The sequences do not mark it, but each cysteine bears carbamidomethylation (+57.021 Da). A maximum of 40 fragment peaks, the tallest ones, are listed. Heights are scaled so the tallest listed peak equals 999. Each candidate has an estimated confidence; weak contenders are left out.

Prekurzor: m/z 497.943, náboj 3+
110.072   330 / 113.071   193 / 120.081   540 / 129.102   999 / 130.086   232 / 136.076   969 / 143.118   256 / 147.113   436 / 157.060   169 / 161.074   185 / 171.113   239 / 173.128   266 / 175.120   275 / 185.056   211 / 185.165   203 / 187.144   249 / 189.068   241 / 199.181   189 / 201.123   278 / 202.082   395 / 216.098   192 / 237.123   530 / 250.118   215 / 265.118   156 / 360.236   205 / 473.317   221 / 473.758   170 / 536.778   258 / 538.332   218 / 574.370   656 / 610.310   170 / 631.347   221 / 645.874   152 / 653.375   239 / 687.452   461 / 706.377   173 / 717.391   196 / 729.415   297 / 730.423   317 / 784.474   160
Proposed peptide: SNNTTSSIITIGRK [near certain]
PTMs: none | Elemental formula: C61H110N20O23 | Calculated mass: 1490.8053 Da | Explained intensity: 35% | Bonds covered: 7 of 13 | Neutral mass: 1490.807 Da
Marked peaks:
110.072   330 ? / 113.071   193 ? / 120.081   540 ? / 129.102   999 y1-18 / 130.086   232 y1-17 / 136.076   969 ? / 143.118   256 ? / 147.113   436 y1 / 157.060   169 ? / 161.074   185 ? / 171.113   239 ? / 173.128   266 ? / 175.120   275 ? / 185.056   211 b2-17 / 185.165   203 ? / 187.144   249 ? / 189.068   241 ? / 199.181   189 ? / 201.123   278 ? / 202.082   395 b2 / 216.098   192 ? / 237.123   530 ? / 250.118   215 ? / 265.118   156 ? / 360.236   205 y3 / 473.317   221 y4 / 473.758   170 ? / 536.778   258 ? / 538.332   218 y10^2 / 574.370   656 y5 / 610.310   170 ? / 631.347   221 ? / 645.874   152 y12^2 / 653.375   239 ? / 687.452   461 y6 / 706.377   173 ? / 717.391   196 ? / 729.415   297 ? / 730.423   317 ? / 784.474   160 ?

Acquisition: For digestion, trypsin was used.